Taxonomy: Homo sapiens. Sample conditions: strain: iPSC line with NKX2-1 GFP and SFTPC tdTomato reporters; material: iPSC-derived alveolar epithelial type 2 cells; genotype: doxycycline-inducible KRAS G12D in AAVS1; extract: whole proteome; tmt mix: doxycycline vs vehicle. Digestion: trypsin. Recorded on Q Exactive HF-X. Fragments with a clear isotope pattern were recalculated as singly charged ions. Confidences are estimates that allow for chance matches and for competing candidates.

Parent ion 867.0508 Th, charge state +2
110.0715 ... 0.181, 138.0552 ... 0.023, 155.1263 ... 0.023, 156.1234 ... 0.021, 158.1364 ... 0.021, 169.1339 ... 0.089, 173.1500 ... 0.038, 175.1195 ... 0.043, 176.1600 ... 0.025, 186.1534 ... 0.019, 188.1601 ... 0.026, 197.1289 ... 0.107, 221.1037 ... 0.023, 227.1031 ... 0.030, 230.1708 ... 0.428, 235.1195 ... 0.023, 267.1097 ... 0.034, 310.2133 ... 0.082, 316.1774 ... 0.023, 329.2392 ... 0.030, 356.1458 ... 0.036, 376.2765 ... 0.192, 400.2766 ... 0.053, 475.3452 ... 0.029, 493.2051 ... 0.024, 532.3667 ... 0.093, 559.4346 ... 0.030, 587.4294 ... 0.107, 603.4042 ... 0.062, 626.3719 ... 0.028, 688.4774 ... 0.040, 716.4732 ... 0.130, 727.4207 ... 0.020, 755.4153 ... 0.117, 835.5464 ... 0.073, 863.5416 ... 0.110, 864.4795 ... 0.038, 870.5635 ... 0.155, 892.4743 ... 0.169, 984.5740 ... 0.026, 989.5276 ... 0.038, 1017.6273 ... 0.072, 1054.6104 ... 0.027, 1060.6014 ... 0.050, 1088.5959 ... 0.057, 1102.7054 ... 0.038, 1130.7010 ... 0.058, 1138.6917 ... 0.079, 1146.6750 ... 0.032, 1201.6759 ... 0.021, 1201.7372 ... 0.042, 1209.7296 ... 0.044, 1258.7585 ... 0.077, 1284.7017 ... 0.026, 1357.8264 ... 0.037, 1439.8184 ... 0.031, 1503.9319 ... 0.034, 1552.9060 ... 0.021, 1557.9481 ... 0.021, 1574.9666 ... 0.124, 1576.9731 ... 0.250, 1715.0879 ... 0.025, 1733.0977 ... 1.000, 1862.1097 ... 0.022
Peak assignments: y1 = 376.28 | y2 = 475.35 | y3 = 532.37 | y4 = 603.40 | y7 = 870.56 | y9 = 1146.68 | b1 = 587.43 | b2 = 716.47 | b3 = 863.54 | b6 = 1130.70 | b7 = 1201.74 | b8 = 1258.76 | b9 = 1357.83 | a1 = 559.43 | a2 = 688.48 | a3 = 835.55 | a6 = 1102.71 | p = 1733.10 | tag ion = 230.17
Putative IDs:
  [TMT6plex]-K[TMT6plex]EFPGLAGVK[TMT6plex], 0.99
Mods: a TMT 6/10/11-plex tag on the N-terminus, a TMT 6/10/11-plex tag on K1 and a TMT 6/10/11-plex tag on K10
Explained intensity: 54%
Backbone bonds with an ion: 7 of 9
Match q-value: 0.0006